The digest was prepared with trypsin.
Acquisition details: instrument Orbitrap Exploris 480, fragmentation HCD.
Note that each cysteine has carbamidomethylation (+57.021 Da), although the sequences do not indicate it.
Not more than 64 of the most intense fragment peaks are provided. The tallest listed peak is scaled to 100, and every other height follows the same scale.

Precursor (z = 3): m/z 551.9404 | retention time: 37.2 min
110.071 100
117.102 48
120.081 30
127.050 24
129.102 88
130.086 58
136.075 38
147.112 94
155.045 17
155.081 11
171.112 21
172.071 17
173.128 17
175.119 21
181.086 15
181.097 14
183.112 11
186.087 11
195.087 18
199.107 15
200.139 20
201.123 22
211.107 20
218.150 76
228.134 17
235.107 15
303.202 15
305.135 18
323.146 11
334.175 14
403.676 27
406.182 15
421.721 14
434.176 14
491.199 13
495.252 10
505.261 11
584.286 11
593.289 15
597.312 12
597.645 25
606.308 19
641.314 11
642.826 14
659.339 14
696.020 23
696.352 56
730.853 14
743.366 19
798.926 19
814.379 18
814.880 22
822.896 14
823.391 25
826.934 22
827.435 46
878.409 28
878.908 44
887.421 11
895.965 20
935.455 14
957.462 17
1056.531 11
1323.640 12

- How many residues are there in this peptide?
  Number of residues: 16.

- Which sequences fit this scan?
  {"GNPTVEVDVHTSN(deam)GVK": "very strong"}

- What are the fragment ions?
  110.07 = immonium H | 129.10 = y1-H2O | 130.09 = y1-NH3 | 147.11 = y1 | 155.05 = b2-NH3 | 172.07 = b2 | 303.20 = y3 | 421.72 = y8++ | 505.26 = y5 | 584.29 = y11-H2O++ | 593.29 = y11++ | 606.31 = y6 | 641.31 = internal-PTVEVD | 642.83 = y12++ | 743.37 = y7 | 957.46 = y9 | 1056.53 = y10

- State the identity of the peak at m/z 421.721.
  You are looking at y8++ at m/z 421.721, which corresponds to the last 8 residues (VHTSNGVK), charge 2+.

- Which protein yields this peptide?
  phosphopyruvate hydratase (DARMORV10_C04P65430.1, A0A816JYC6, Brassica napus), residues 17 to 32 (not unique: other genes encoding it, 1).